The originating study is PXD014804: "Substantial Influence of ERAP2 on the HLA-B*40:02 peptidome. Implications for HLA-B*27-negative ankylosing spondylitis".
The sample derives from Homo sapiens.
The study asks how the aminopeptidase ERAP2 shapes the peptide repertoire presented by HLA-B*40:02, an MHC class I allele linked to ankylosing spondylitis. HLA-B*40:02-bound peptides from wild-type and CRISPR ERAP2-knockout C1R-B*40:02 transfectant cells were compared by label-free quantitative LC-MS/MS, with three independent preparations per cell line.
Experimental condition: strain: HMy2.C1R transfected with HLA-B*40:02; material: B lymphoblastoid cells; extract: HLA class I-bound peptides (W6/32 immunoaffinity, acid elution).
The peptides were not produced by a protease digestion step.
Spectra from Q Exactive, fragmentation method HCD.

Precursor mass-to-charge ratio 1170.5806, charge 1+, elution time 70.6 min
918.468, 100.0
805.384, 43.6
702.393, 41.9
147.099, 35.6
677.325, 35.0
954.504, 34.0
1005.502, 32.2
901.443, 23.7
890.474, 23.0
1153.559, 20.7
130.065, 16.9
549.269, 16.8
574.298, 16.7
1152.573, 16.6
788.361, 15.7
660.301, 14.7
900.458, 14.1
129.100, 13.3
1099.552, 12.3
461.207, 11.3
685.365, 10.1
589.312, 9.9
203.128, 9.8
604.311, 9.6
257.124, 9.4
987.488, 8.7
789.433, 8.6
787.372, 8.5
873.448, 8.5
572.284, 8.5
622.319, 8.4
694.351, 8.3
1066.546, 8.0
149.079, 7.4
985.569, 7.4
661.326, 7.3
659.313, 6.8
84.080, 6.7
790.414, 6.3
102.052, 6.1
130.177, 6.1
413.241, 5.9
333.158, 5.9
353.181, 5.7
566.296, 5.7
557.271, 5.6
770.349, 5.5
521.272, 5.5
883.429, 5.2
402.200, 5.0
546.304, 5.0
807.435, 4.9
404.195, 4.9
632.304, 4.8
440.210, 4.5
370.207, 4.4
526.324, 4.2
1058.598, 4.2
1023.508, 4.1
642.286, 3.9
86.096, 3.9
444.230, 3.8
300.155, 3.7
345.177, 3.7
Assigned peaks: 622.319 (y5); 954.504 (y8); 345.177 (b3); 402.200 (b4); 549.269 (b5); 677.325 (b6); 805.384 (b7); 918.468 (b8); 1005.502 (b9); 604.311 (y5-H2O); 659.313 (b6-H2O); 660.301 (b6-NH3); 787.372 (b7-H2O); 788.361 (b7-NH3); 900.458 (b8-H2O); 901.443 (b8-NH3); 987.488 (b9-H2O); 521.272 (a5); 890.474 (a8); 1152.573 (precursor-H2O); 1153.559 (precursor-NH3); 257.124 (int. QQ); 333.158 (int. GFQ); 370.207 (int. QQI); 404.195 (int. FQQ); 84.080 (immonium K-NH3); 86.096 (immonium L/I)
Sequence: SEKGFQQISF (99%)
Chemical formula: C53H79N13O17
Measured neutral mass: 1169.573 Da
Order taken from the database: S1-E2